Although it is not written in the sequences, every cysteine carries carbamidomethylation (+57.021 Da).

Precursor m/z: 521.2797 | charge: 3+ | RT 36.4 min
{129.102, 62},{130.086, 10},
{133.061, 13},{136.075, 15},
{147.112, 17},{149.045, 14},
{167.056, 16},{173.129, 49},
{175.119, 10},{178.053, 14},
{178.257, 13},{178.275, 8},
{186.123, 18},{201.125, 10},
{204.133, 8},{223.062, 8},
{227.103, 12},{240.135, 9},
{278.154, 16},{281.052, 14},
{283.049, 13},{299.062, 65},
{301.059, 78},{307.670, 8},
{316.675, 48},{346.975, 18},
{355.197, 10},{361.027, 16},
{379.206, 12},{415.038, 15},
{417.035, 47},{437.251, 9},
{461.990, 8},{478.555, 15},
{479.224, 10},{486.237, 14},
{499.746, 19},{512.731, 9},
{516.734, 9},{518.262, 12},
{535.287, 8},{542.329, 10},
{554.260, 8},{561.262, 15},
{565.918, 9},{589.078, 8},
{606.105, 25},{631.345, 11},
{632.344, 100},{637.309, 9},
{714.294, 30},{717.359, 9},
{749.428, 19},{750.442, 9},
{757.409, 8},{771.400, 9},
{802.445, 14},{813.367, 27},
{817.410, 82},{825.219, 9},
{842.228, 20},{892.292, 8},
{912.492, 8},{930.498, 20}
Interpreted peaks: y1 at 147.112; y2 at 278.154; y4 at 535.287; y5 at 632.344; y5++ at 316.675; y7 at 802.445; b3 at 355.197; b4 at 518.262; b5 at 631.345; b7 at 817.410; b8 at 930.498; y1-H2O at 129.102; y1-NH3 at 130.086; y5-H2O++ at 307.670; b8-H2O at 912.492; internal PEKM at 486.237; imm. Y at 136.075
Call: KPEYLEGLPEKMK
Confidence: confident
Modified residues: none; Molecular formula: C71H116N16O21S; Matched intensity: 37%; Bond coverage: 9 of 12; Measured neutral mass: 1560.817 Da; Residues the ladder does not order: K1-E3, E10-K11

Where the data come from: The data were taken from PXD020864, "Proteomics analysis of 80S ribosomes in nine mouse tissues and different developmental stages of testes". Sample source (organism): Mus musculus. Recorded for this sample: material: testis; time: adult; extract: 80S ribosome (monosome) proteins. Cleaved with trypsin. The mass spectrometer used was Orbitrap Fusion Lumos, with HCD as the fragmentation method.